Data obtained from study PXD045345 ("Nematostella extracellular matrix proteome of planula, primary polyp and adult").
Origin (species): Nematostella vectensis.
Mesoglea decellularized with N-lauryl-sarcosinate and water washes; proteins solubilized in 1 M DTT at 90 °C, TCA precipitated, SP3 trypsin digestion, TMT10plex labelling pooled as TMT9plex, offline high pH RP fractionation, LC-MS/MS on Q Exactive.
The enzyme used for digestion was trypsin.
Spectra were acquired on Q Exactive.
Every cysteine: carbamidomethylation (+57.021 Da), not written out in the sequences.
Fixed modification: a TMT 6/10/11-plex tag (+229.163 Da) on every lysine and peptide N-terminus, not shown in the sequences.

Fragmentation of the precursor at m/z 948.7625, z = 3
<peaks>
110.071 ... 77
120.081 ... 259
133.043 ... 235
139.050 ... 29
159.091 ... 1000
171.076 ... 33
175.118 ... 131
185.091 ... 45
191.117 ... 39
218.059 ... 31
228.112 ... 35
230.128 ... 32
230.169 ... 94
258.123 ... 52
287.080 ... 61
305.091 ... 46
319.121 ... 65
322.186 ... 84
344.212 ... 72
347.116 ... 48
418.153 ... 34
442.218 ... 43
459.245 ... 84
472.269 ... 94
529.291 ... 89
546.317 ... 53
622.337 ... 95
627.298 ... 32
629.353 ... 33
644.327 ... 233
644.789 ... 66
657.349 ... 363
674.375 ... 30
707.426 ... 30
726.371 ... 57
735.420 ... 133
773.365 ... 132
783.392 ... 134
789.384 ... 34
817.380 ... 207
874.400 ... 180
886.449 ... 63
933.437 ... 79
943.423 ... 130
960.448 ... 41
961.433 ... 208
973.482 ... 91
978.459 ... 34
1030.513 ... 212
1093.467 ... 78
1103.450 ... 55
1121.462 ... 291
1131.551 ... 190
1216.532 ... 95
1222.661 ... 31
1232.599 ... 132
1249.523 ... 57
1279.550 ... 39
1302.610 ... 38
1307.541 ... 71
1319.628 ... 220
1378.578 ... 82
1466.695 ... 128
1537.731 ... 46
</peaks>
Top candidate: no reliable match
Precursor neutral mass: 2843.266 Da